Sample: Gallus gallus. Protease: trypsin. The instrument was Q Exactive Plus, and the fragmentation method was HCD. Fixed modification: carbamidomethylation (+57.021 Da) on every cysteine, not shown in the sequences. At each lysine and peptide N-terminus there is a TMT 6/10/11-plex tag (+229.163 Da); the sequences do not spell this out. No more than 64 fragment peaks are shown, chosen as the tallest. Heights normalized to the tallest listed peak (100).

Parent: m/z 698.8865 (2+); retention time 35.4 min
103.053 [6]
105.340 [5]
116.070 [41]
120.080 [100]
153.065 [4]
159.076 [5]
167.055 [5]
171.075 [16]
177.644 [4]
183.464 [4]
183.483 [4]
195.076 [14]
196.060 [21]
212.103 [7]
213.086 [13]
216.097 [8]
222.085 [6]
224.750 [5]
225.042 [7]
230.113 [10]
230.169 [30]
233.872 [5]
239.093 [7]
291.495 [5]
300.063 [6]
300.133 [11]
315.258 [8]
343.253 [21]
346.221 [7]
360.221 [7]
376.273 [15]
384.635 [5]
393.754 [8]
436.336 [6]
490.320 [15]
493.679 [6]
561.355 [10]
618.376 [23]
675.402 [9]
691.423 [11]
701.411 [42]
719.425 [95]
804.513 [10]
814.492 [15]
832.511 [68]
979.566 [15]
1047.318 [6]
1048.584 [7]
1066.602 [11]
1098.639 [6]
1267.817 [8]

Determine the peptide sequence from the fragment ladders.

Since the precursor at m/z 698.8865 has charge 2+, its neutral mass is 1395.758 Da.

Start at 1.007 (a proton) and follow the b series from the N-terminus:
b1 343.253: +342.246 = L/I with the terminal +229.16
b2 490.320: +147.067 = F
b3 561.355: +71.035 = A
b4 618.376: +57.021 = G
b5 719.425: +101.049 = T
b6 832.511: +113.086 = L/I
b7 979.566: +147.055 = F
b8 1066.602: +87.036 = S
From the last b ion to the whole peptide (MH+ - H2O): 312.15 = a stretch of undetermined residues

The steps fix LFAGTLFS<gap 312.15>, where a mass stands for residues that they leave open. I and L are not distinguished.

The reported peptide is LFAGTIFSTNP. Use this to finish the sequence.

- TNP: calculated 312.143, observed 312.15
The whole peptide comes to 1395.760 Da, against 1395.758 measured.

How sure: high
Marked peaks: immonium F = 120.080, b(5) = 719.425, b(6) = 832.511, b(5)-H2O = 701.411, y(1) = 116.070, cleaved tag = 230.169, b(4) = 618.376, b(1) = 343.253, b(6)-H2O = 814.492, b(2) = 490.320, b(7) = 979.566, y(2)-NH3 = 213.086, b(8) = 1066.602, a(6) = 804.513, b(3) = 561.355, y(2) = 230.113, a(1) = 315.258, int(TN) = 216.097, y(2)-H2O = 212.103, b(8)-H2O = 1048.584, int(GT) = 159.076